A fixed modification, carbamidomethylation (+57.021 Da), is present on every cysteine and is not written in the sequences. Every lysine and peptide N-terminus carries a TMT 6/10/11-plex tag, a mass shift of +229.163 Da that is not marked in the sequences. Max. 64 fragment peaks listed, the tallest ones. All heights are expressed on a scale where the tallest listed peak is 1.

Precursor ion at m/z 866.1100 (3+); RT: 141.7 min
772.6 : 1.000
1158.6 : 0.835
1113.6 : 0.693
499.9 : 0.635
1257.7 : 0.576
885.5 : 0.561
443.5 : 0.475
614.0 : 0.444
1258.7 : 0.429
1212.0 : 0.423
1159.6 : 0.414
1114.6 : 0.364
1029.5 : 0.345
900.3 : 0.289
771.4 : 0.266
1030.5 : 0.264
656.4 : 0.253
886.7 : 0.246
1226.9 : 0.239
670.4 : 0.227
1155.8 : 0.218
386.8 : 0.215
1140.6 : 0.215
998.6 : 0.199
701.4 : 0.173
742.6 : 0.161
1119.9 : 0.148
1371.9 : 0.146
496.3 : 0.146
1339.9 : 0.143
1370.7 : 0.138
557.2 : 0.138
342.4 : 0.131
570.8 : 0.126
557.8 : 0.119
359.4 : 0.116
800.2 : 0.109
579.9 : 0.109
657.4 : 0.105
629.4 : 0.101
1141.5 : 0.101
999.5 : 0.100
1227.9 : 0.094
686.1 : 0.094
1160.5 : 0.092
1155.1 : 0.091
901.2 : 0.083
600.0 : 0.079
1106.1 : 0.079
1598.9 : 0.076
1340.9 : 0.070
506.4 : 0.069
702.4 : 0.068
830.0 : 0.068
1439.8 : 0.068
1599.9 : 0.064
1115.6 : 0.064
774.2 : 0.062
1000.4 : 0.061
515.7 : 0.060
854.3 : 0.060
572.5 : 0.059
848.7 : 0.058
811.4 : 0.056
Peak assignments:
y3	359.4
y4	496.3
y5	656.4
y6	771.4
y7	900.3
y8	1029.5
y9	1158.6
y9^2	579.9
y10	1257.7
y10^2	629.4
y11	1370.7
y11^2	686.1
y12^2	742.6
y13	1598.9
y13^2	800.2
b3	572.5
b4	701.4
b5	772.6
b6	885.5
b6^2	443.5
b7	998.6
b7^2	499.9
b8	1113.6
b9^2	614.0
b10	1339.9
b10^2	670.4
b18^2	1155.1
b19^2	1212.0
y19^2 or b17^2	1119.9
y5+i	657.4
b4+i	702.4
b6+i	886.7
y7+i	901.2
b7+i	999.5
y8+i	1030.5
b8+i	1114.6
y9+i	1159.6
y10+i	1258.7
b10+i	1340.9
y11+i	1371.9
y13+i	1599.9
Candidates:
1) EVNEALIDILVEEEDCHALR: 99%
Error: +1.1 ppm | Explained intensity: 82% | Bonds covered: 17 of 19 | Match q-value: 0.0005 | From protein: Clathrin heavy chain (PAPYR_10260, A0ABQ8U846) | Organism: Paratrimastix pyriformis | Termini: one end was not made by the enzyme

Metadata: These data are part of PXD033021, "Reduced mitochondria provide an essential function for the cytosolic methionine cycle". In terms of species, the sample is from Paratrimastix pyriformis. Experimental condition: material: cells; tmt channels: differential centrifugation subcellular fractions (LOPIT). Peptides were generated by digestion with trypsin. Run on Orbitrap Fusion, fragmented with CID. MS2 resolution: low (0.5 m/z tolerance).